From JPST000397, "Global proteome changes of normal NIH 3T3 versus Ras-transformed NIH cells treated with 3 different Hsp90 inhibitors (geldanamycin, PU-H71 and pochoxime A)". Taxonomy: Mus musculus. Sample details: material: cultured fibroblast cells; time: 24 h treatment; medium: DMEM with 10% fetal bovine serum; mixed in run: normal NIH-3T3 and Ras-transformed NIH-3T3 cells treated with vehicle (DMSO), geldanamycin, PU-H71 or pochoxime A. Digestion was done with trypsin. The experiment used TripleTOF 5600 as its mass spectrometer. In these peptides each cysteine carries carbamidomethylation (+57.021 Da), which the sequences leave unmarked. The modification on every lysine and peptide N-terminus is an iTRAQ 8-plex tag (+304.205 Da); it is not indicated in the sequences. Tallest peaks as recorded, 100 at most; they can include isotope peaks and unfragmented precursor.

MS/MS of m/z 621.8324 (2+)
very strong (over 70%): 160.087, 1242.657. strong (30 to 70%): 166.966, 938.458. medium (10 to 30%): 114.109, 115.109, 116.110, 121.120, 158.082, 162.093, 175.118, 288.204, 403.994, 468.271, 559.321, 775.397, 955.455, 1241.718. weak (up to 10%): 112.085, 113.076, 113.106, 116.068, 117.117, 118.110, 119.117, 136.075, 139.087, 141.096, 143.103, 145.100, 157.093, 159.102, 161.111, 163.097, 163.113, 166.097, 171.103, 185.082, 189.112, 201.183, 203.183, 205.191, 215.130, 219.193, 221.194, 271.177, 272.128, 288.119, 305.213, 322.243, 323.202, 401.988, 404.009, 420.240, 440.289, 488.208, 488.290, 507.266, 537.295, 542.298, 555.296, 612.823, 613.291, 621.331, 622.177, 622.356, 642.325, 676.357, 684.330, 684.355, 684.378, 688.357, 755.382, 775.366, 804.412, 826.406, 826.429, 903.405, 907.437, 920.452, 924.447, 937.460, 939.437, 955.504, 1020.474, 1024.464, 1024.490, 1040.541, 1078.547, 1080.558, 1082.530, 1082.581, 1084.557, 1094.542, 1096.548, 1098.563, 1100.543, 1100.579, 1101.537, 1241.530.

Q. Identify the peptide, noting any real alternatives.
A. YSEAAELR
Est. probability: 0.99

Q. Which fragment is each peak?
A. 175.118 = y1, 288.204 = y2, 488.290 = y4, 559.321 = y5, 688.357 = y6, 775.397 = y7, 468.271 = b1, 684.355 = b3, 755.382 = b4, 826.429 = b5, 955.455 = b6, 271.177 = y2-NH3, 542.298 = y5-NH3, 537.295 = b2-H2O, 937.460 = b6-H2O, 440.289 = a1, 612.823 = prec-H2O++, 136.075 = immonium Y, 305.213 = intact tag, 113.106 = reporter ion, 114.109 = reporter ion, 115.109 = reporter ion, 116.110 = reporter ion, 117.117 = reporter ion, 118.110 = reporter ion, 119.117 = reporter ion, 121.120 = reporter ion